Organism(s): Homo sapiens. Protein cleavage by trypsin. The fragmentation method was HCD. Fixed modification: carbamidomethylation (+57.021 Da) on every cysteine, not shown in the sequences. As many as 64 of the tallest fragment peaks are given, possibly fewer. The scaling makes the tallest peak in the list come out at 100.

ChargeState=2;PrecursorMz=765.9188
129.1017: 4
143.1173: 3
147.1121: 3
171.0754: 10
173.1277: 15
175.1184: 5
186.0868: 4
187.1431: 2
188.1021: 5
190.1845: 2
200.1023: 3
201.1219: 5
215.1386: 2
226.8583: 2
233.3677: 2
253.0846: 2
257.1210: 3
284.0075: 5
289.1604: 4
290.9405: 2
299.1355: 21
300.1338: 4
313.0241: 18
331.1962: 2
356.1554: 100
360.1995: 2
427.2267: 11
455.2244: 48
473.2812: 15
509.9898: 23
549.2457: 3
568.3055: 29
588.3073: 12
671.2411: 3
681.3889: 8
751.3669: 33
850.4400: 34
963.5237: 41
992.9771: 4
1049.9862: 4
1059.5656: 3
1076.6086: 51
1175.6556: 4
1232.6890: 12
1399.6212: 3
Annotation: y1 = 175.1184 | y2 = 289.1604 | y3 = 360.1995 | y4 = 473.2812 | y5 = 588.3073 | y6 = 751.3669 | y7 = 850.4400 | y8 = 963.5237 | y9 = 1076.6086 | y11 = 1232.6890 | b2 = 171.0754 | b3 = 299.1355 | b4 = 356.1554 | b5 = 455.2244 | b6 = 568.3055 | b7 = 681.3889 | y9-NH3 = 1059.5656 | a5 = 427.2267 | QG internal = 186.0868 | AQ internal = 200.1023 | AQG internal = 257.1210
Best hit: [+42.0106]-GAQGVILVYDIANR - 99%
Mods: acetylation on the N-terminus | Chemical formula: C68H111N19O21 | Explained intensity: 79% | Backbone bonds with an ion: 12 of 13 | Order not fixed by the main ion series: G1-A2